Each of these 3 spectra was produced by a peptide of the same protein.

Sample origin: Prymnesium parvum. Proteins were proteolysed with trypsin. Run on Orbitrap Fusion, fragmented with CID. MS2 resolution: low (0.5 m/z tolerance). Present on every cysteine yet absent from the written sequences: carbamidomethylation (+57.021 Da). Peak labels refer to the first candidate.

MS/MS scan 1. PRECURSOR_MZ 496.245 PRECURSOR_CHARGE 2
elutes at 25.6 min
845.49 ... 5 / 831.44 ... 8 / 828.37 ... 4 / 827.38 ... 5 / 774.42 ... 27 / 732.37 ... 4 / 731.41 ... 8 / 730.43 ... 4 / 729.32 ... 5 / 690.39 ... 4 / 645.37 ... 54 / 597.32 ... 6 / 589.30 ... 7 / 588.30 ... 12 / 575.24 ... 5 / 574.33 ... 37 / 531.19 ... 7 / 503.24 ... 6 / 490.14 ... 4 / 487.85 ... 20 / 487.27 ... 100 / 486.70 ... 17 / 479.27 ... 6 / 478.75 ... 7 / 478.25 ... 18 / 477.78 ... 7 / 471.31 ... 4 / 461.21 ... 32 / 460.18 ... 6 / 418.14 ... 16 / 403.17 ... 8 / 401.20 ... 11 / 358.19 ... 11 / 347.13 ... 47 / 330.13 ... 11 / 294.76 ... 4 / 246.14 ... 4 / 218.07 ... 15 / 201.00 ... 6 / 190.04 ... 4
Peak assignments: 246.14 y2, 461.21 y4, 574.33 y5, 645.37 y6, 774.42 y7, 831.44 y8, 218.07 b2, 418.14 b4, 531.19 b5, 845.49 b8, 729.32 b7-NH3, 827.38 b8-H2O, 190.04 a2, 503.24 a5, 330.13 y3-NH3 or b3-NH3, 347.13 b3 or y3, 487.27 p-H2O 2+, 575.24 y5 isotope
Proposed peptides:
- CGEALNTVK, 99%

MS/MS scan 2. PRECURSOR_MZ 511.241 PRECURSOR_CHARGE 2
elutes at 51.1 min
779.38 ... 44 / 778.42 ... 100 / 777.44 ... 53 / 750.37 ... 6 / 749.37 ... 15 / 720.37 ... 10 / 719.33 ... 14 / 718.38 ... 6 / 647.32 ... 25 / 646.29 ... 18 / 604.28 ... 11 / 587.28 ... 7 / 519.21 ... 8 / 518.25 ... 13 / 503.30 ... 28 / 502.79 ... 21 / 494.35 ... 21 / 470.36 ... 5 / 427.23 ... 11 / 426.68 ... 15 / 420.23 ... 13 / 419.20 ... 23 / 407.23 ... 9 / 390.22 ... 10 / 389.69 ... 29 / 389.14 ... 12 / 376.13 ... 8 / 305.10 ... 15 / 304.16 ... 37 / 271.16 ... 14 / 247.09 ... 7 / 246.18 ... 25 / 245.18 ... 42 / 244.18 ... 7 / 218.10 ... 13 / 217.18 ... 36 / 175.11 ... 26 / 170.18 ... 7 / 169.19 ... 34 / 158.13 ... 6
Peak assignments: 175.11 y1, 304.16 y2, 419.20 y3, 518.25 y4, 646.29 y5, 777.44 y6, 389.14 y6 2+, 245.18 b2, 376.13 b3, 718.38 b6, 158.13 y1-NH3, 217.18 a2
Proposed peptides:
- LMMQVDER, 99%

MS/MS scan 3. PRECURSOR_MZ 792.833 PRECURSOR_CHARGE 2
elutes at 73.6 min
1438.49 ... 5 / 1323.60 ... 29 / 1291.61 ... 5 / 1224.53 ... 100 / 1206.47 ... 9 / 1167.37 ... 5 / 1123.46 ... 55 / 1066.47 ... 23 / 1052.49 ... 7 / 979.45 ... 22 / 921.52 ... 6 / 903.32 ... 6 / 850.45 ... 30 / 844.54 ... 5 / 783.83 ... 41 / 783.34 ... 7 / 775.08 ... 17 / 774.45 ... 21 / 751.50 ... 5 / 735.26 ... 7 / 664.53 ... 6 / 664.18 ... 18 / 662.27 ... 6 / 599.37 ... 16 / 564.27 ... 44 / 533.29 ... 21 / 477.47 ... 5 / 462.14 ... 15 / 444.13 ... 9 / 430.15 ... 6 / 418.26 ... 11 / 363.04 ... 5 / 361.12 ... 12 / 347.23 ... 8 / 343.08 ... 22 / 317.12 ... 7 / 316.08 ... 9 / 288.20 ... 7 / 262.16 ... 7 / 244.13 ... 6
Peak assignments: 347.23 y3, 418.26 y4, 533.29 y5, 664.18 y6, 850.45 y7, 979.45 y8, 1066.47 y9, 1123.46 y10, 1224.53 y11, 1323.60 y12, 662.27 y12 2+, 262.16 b2, 361.12 b3, 462.14 b4, 735.26 b7, 921.52 b8, 1052.49 b9, 1167.37 b10, 1438.49 b13, 1206.47 y11-H2O, 244.13 b2-H2O, 343.08 b3-H2O, 444.13 b4-H2O, 903.32 b8-H2O, 1291.61 b12-H2O, 783.83 p-H2O 2+
Proposed peptides:
- CTVTGSEWMDAAEK, 99%

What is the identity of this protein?
ABC transporter domain-containing protein (AB1Y20_005507, A0AB34J6F6).

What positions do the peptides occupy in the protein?
CGEALNTVK (292-300), LMMQVDER (836-843), CTVTGSEWMDAAEK (957-970).

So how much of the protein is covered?
The peptides include 31 of the 1045 residues of the protein (3%).